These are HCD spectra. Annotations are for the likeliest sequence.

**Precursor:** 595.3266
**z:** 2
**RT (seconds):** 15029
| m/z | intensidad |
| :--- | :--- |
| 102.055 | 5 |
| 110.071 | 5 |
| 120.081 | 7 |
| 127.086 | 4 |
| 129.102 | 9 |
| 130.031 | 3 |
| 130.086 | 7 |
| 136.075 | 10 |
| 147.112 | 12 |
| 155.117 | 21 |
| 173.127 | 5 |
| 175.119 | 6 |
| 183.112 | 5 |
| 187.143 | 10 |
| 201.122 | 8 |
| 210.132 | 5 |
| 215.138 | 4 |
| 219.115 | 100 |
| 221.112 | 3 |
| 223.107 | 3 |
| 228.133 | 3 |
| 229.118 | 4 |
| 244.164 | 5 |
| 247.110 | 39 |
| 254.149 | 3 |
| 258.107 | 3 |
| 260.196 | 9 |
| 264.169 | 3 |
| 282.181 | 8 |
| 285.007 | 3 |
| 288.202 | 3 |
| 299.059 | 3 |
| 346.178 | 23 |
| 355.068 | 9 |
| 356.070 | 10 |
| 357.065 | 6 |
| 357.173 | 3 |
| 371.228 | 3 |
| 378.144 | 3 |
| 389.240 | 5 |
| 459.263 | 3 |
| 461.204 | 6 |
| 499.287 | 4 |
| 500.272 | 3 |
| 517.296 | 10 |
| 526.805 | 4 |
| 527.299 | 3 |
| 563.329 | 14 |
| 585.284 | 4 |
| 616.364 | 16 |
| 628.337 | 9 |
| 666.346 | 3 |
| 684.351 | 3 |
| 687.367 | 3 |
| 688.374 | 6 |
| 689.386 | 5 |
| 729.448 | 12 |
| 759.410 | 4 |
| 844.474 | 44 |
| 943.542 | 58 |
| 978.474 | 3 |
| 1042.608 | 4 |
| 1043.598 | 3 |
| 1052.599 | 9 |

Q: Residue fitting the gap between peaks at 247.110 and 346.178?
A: Taking the difference yields 99.068, in agreement with valine (V), residue mass 99.068.

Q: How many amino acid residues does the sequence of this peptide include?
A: A total of 10 residues.

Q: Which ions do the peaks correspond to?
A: [(147.112, "y1 +K"), (260.196, "y2 +L"), (389.240, "y3 +E"), (517.296, "y4 +Q"), (616.364, "y5 +V"), (729.448, "y6 +I"), (844.474, "y7 +D"), (943.542, "y8 +V"), (1042.608, "y9 +V"), (247.110, "b2 +M[+15.9949]V"), (346.178, "b3 +V"), (461.204, "b4 +D"), (129.102, "y1-H2O"), (130.086, "y1-NH3"), (371.228, "y3-H2O"), (499.287, "y4-H2O"), (500.272, "y4-NH3"), (183.112, "b2-CH4SO"), (282.181, "b3-CH4SO"), (219.115, "a2"), (563.329, "precursor-CH4SO^2"), (201.122, "int. DI-CO"), (228.133, "int. VQ"), (229.118, "int. DI"), (258.107, "int. QE"), (357.173, "int. VQE"), (102.055, "imm(E)")]

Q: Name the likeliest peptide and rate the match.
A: M[+15.9949]VVDIVQELK
Chance of being right: 0.99